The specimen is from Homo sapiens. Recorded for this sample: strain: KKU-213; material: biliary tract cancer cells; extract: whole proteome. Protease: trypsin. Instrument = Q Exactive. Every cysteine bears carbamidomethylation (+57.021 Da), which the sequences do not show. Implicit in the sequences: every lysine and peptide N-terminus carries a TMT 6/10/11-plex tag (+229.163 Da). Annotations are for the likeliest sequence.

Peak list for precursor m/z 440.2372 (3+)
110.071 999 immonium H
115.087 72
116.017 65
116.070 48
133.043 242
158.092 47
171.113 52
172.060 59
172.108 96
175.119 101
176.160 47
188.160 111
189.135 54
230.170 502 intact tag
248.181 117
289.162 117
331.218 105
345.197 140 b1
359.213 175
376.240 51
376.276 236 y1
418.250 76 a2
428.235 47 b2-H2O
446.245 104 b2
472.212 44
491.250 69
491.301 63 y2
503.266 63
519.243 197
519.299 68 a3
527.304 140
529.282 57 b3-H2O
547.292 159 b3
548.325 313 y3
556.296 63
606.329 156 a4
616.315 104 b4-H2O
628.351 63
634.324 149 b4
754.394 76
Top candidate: DTTSHGDK
Confidence: very strong
Modified residues: only the fixed ones | Backbone bonds with an ion: 7 of 7 | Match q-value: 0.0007 | Source protein: FHF complex subunit HOOK-interacting protein 2B (FHIP2B, Q86V87)